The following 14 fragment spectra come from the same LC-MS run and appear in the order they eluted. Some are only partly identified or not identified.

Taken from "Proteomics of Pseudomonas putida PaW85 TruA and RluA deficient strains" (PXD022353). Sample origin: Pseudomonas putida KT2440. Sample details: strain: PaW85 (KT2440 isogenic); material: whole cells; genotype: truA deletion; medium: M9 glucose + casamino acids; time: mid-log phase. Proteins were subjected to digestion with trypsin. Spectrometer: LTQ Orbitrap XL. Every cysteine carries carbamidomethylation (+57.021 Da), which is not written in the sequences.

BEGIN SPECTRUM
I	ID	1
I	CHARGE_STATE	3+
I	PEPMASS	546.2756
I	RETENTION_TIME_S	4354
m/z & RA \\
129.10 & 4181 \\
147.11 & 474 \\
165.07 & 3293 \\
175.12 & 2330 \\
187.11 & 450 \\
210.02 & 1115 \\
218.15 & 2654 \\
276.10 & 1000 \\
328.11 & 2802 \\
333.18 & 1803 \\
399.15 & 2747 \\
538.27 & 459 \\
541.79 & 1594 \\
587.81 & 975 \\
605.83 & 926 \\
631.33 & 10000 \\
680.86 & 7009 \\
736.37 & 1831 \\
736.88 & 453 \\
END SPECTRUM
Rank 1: M[Oxidation]QVSVENTSALERR with an M+1 precursor, highly likely, 90%
Modifications: oxidation on M1 | Intensity explained: 52% | Cleavages seen: 5 of 13 | Source protein: Trigger factor (tig, Q88KJ1) | Residues: 1-14
Peak annotations:
y11(2+)	631.33
y12(2+)	680.86
y1	175.12
y13-NH3(2+)	736.37
b2	276.10
y10(2+)	587.81
y9(2+)	538.27
VS internal	187.11

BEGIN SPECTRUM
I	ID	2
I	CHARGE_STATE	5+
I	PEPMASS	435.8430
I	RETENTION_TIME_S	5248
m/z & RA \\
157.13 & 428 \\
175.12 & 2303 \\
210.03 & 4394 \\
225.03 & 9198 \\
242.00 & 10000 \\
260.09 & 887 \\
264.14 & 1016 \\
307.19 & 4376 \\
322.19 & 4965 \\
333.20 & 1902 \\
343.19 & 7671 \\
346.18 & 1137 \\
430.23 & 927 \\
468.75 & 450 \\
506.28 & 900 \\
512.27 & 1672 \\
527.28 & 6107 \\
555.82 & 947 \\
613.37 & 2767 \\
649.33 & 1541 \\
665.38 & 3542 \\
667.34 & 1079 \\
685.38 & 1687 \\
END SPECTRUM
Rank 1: LVRDGINAAQLSGDVPQHKR with an M+1 precursor, about even, 60%
Peak annotations:
y5	665.38
y1	175.12
y5(2+)	333.20
y9(2+)	512.27
y8(2+)	468.75

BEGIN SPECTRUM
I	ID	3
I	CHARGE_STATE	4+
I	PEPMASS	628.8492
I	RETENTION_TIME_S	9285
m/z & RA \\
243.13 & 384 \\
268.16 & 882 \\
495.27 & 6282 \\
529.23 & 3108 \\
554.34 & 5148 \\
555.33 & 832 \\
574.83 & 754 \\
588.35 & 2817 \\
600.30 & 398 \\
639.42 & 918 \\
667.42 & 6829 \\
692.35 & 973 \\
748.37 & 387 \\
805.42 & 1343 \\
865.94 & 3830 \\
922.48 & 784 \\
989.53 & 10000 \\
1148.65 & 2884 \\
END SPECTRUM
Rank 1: VRGVAAIIGCDIHPLHNVSVLNR with an M+2 precursor, about even, 40%; alternatively VRGVAALIGCDIHPLHNVSVLNR with an M+2 precursor, less likely, 15%
Peak annotations (top candidate):
b7	667.42
b6	554.34
y15(2+)	865.94
y10	1148.65
y5	588.35
a7	639.42
y16(2+)	922.48
y10(2+)	574.83

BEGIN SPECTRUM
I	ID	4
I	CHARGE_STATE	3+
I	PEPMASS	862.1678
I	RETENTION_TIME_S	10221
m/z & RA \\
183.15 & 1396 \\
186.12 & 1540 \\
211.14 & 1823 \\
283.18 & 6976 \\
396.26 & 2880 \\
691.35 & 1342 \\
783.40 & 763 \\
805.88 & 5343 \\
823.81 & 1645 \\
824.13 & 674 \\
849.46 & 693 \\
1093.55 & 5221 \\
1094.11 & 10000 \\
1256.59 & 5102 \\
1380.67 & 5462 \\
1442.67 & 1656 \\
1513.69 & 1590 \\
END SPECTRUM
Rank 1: LPGKPLLLIAGKPMVQHVWEQAR with an M+3 precursor, about even, 60%
Peak annotations:
PGK internal	283.18
y11	1380.67
b4	396.26
b2	211.14
a2	183.15
y13(2+)	783.40

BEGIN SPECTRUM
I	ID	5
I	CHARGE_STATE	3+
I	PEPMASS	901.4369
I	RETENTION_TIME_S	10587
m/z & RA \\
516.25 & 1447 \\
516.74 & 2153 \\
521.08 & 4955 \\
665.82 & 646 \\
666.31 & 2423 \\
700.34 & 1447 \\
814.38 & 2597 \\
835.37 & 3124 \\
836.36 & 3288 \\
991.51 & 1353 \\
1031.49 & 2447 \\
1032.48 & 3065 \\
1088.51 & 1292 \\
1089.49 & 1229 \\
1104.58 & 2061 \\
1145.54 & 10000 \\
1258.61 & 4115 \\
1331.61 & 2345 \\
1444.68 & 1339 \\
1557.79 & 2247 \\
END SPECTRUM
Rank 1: GTQYHINPTGN[Deamidated]FIIGGPVGDCGLTGR, more likely than not, 70%; alternatively GTQYHIN[Deamidated]PTGNFIIGGPVGDCGLTGR, less likely, 5%
Peak annotations (top candidate):
y12	1145.54
y13	1258.61
y8	835.37
b7	814.38
y10	1031.49
b12(2+)	666.31
b12	1331.61
b14	1557.79
y10(2+)	516.25
b6	700.34
b13	1444.68
y11	1088.51

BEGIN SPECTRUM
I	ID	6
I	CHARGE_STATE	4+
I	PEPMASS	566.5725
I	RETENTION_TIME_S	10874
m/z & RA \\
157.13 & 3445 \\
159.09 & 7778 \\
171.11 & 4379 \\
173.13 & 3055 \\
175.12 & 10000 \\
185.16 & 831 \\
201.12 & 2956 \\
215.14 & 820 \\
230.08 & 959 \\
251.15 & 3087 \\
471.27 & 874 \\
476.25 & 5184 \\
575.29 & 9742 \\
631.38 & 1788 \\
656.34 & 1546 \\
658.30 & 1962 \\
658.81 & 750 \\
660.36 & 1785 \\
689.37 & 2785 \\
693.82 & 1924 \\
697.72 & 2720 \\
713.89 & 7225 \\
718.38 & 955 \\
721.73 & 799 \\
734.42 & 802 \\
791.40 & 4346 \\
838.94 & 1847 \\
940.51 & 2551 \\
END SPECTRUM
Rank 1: VALVTTHLPLRDVADAITAER with an M+2 precursor, highly likely, 90%
Modifications: none | Intensity explained: 40% | Cleavages seen: 6 of 20 | Source protein: 4-hydroxythreonine-4-phosphate dehydrogenase (pdxA, Q88QT5) | Residues: 160-180
Peak annotations:
y1	175.12
y13(2+)	713.89
y4	476.25
b2	171.11
y19(3+)	697.72
y15(2+)	838.94
y6	660.36
y12-H2O(2+)	656.34

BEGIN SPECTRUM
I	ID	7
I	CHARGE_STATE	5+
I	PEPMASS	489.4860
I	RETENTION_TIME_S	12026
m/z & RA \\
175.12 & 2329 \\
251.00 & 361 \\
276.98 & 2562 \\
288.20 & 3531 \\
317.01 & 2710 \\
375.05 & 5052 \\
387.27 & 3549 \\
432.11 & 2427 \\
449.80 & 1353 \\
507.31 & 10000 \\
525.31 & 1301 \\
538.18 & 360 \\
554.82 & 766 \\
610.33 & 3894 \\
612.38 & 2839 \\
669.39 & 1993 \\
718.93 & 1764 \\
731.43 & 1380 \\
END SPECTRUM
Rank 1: GGLDKWLVHVNPIDREILVLR with an M+1 precursor, highly likely, 90%
Modifications: none | Intensity explained: 68% | Cleavages seen: 9 of 20 | Source protein: RNA polymerase sigma factor SigX (PP_2088, Q88L47) | Residues: 134-154
Peak annotations:
y8(2+)	507.31
b11(2+)	610.33
y3	387.27
y2	288.20
y10(2+)	612.38
y1	175.12
y11(2+)	669.39
y12(2+)	718.93
y7(2+)	449.80
y13(3+)	525.31

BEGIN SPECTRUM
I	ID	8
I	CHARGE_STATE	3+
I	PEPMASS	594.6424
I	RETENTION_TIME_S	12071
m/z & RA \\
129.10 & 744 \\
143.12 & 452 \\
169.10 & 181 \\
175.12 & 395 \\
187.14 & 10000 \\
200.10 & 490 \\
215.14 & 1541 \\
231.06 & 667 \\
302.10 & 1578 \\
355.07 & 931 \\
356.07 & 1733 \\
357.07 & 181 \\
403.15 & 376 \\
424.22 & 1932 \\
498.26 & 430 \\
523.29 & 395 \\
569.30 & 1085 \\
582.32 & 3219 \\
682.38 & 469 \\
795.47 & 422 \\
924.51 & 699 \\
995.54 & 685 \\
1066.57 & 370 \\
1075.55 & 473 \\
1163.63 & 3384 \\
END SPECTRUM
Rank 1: TLDDATPAAELLAHWR with an M+2 precursor, almost certain, 99%
Modifications: none | Intensity explained: 78% | Cleavages seen: 10 of 15 | Source protein: Maltooligosyl trehalose synthase (treY, Q88FN6) | Residues: 782-797
Peak annotations:
a2	187.14
y10	1163.63
y10(2+)	582.32
DDA internal	302.10
b2	215.14
y4	569.30
y7	924.51
y8	995.54
DD internal	231.06
y5	682.38
y3	498.26
y6	795.47
y1	175.12
DDAT internal	403.15
y9	1066.57
PA internal	169.10

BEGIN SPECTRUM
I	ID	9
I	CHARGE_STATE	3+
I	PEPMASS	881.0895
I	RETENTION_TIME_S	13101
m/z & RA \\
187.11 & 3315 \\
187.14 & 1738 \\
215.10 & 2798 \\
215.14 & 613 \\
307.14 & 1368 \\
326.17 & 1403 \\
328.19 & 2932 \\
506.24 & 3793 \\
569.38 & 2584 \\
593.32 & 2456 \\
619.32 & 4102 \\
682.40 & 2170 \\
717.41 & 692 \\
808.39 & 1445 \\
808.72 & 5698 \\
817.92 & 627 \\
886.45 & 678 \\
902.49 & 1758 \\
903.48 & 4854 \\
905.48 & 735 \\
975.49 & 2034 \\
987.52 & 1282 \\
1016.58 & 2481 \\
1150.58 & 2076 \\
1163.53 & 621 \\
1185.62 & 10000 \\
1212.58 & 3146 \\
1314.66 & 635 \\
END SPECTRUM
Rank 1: DVLMEYGGQGLYEPLDLQIAQCK with an M+1 precursor, more likely than not, 75%; alternatively DVLMEYGGQ[Deamidated]GLYEPLDLQIAQCK, less likely, 15%
Source protein: ATP phosphoribosyltransferase (hisG, Q88P87) | Residues: 72-94
Peak annotations (top candidate):
y10	1185.62
y5	619.32
y4	506.24
a2	187.11
b3	328.19
b2	215.10
y10(2+)	593.32
y8	975.49
PLD internal	326.17
y2	307.14
y11	1314.66
b11	1163.53

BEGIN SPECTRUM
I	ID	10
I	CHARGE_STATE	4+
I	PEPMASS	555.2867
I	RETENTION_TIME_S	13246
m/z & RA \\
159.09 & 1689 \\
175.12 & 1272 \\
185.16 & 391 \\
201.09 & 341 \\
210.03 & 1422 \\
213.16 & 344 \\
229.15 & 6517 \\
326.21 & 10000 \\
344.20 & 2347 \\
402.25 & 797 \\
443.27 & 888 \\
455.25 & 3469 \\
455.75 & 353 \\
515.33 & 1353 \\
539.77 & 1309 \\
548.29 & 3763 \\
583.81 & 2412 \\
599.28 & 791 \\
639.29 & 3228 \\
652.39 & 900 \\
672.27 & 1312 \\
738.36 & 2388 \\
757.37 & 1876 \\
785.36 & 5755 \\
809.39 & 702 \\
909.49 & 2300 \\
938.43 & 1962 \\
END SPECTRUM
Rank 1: MVHAEAVAELAWGAEHLLNR with an M+1 precursor, almost certain, 99%
Modifications: none | Intensity explained: 47% | Cleavages seen: 11 of 19 | Source protein: Chemotaxis protein CheA (PP_4988, Q88D40) | Residues: 489-508
Peak annotations:
y9(2+)	548.29
y8(2+)	455.25
b6	639.29
y10(2+)	583.81
b7	738.36
y8	909.49
b9	938.43
Imm-W	159.09
y4	515.33
y9-NH3(2+)	539.77
y1	175.12
y5	652.39
y3	402.25
b8	809.39
AE internal	201.09

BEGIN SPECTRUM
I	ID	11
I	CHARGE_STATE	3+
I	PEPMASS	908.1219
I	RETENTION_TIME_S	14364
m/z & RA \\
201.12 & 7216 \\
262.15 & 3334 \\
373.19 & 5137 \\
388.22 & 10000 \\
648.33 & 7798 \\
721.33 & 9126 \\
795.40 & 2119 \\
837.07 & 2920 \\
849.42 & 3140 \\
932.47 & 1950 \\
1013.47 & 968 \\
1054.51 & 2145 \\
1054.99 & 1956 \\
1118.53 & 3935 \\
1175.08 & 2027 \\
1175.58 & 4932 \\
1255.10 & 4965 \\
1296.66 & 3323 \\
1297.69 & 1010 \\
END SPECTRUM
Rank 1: VLCLQEDSADRVIEMLKGAMAESR with an M+1 precursor, highly likely, 90%
Modifications: only the fixed ones | Intensity explained: 56% | Cleavages seen: 8 of 23 | Source protein: Bifunctional protein PutA (putA, Q88D80) | Residues: 920-943
Peak annotations:
y7	721.33
b3	373.19
y22(2+)	1255.10
y21(2+) iso1	1175.58
y20(2+)	1118.53
y2	262.15
y8	849.42
y22(3+)	837.07
y19(2+)	1054.51
y21(2+)	1175.08
y17(2+)	932.47

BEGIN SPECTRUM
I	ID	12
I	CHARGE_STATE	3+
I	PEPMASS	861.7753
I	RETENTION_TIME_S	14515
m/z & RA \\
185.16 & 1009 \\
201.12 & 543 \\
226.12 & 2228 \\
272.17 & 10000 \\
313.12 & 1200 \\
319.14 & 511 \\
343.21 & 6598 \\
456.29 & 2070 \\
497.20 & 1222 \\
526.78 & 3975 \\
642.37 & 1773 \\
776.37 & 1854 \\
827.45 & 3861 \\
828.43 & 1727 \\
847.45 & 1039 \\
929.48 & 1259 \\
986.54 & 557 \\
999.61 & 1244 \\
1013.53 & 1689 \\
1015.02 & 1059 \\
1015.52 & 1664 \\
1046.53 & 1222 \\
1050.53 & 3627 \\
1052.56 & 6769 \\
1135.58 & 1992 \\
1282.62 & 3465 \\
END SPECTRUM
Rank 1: GFNLDLENGLLIDDPQGQWLAPR with an M+2 precursor, highly likely, 85%
Modifications: none | Intensity explained: 64% | Cleavages seen: 8 of 22 | Source protein: CDP-diacylglycerol--serine O-phosphatidyltransferase (pssA, Q88GQ4) | Residues: 370-392
Peak annotations:
y2	272.17
y9	1052.56
y3	343.21
y9(2+)	526.78
y7	827.45
y11	1282.62
PQ internal	226.12
y4	456.29
y5	642.37
b3	319.14

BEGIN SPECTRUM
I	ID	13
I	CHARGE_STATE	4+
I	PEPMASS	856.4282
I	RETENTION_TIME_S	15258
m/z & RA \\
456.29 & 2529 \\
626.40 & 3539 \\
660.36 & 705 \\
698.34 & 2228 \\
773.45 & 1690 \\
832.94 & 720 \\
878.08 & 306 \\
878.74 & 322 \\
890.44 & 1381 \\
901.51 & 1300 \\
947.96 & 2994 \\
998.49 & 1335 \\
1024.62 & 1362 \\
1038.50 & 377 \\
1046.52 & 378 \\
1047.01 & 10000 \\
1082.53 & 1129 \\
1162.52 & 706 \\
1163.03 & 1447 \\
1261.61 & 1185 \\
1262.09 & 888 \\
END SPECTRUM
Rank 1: GKDVFIIQPTCAPTN[Deamidated]DNLMELVVMADAFRR, highly likely, 90%
Modifications: deamidation on N15 | Mass error: +0.1 ppm | Intensity explained: 74% | Cleavages seen: 10 of 29 | Source protein: Ribose-phosphate pyrophosphokinase (prs, Q88PX6) | Residues: 50-79
Peak annotations:
y18(2+)	1047.01
y16(2+)	947.96
y18(3+)	698.34
b7	773.45
y20(2+) iso1	1163.03
y15(2+)	890.44
y17(2+)	998.49
b8	901.51
y22(2+)	1261.61
y19(2+)	1082.53
y14(2+)	832.94
y20(2+)	1162.52
b6	660.36
y18-NH3(2+)	1038.50

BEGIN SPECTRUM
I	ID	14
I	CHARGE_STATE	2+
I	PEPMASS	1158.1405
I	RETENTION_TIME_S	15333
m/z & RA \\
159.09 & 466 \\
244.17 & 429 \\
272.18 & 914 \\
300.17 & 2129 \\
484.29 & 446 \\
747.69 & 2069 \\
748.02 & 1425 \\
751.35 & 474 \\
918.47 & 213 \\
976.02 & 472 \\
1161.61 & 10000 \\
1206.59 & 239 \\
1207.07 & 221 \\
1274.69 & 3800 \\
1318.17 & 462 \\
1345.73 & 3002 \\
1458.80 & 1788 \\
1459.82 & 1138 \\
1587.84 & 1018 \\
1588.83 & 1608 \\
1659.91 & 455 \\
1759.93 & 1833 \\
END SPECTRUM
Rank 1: WLLAATAELALPTVISEQYPK with an M+1 precursor, almost certain, 99%
Modifications: none | Intensity explained: 81% | Cleavages seen: 10 of 20 | Source protein: Hydrolase, isochorismatase family (PP_3806, Q88GB8) | Residues: 35-55
Peak annotations:
y10	1161.61
y11	1274.69
y12	1345.73
b2	300.17
y16	1759.93
y13	1458.80
y14 iso1	1588.83
y14	1587.84
a2	272.18
y6	751.35
Imm-W	159.09
b4	484.29
y2	244.17